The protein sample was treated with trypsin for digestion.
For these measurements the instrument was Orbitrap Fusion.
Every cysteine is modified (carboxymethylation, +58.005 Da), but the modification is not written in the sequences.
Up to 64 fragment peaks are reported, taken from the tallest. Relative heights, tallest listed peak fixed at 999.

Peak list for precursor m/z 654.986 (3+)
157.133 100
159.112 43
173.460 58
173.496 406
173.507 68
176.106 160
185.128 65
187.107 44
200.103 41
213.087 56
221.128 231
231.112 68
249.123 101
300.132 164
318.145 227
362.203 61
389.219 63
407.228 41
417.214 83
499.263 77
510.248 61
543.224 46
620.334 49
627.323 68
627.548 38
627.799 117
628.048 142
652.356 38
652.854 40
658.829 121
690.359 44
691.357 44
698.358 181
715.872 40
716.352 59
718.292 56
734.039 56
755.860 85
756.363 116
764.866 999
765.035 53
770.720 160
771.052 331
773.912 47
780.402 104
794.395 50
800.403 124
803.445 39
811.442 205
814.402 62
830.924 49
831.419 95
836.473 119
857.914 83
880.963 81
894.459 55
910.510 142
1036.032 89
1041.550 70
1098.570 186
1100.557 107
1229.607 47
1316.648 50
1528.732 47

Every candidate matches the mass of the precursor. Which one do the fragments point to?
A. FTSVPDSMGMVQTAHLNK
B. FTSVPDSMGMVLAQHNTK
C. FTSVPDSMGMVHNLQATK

Answer: B

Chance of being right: 0.99
Fragment assignments:
157.133,internal-LA-CO
159.112,internal-SV-CO
185.128,internal-LA
187.107,internal-SV
200.103,internal-AQ
213.087,internal-PD
221.128,a2
231.112,b2-H2O
249.123,b2
318.145,b3-H2O
362.203,y3
417.214,b4-H2O
499.263,y4
627.323,y5
658.829,y12++
698.358,y6
755.860,y14-H2O++
756.363,y14-NH3++
764.866,y14++
811.442,y7
814.402,y15++
857.914,y16++
910.510,y8
1041.550,y9
1098.570,y10
1229.607,y11
1316.648,y12
1528.732,y14